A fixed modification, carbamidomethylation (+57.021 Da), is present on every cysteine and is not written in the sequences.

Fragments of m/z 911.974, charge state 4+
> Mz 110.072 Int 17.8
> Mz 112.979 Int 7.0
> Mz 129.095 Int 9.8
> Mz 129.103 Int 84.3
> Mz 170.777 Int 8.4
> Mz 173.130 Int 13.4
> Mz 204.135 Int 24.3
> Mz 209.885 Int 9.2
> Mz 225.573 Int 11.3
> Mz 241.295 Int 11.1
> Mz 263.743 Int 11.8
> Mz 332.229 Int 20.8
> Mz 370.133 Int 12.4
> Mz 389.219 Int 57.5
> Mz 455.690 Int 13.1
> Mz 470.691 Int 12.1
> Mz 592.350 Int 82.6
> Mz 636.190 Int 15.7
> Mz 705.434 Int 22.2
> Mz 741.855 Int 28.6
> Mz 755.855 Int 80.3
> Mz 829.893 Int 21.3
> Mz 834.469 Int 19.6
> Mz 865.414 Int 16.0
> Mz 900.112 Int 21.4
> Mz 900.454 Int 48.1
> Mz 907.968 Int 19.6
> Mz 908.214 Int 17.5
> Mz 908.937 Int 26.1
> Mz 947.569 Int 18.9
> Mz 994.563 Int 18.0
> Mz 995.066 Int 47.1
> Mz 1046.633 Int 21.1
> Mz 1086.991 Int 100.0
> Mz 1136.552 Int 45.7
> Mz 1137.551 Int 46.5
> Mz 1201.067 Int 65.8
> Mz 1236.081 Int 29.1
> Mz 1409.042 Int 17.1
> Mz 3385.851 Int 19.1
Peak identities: 204.14 (y2) | 332.23 (y3) | 592.35 (y5) | 705.43 (y6) | 834.47 (y7) | 947.57 (y8) | 1046.63 (y9) | 994.56 (y18 2+) | 755.86 (b12 2+) | 1086.99 (b18 2+) | 1136.55 (b19 2+) | 1236.08 (b21 2+) | 900.11 (b23 3+) | 129.10 (y1-H2O) | 173.13 (a2) | 389.22 (internal-PYK) | 110.07 (immonium H) | 900.45 (b23 3+ M+1)
Suggested sequence: SIQMMRQYTSFHFASLEDVQAKVLEIPYKGK
Confidence: 0.90
PTMs: none
Molecular formula: C165H258N42O47S2
Measured neutral mass: 3643.867 Da

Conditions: The specimen is from Homo sapiens. Proteins were digested with trypsin. Fragment ions were generated by HCD.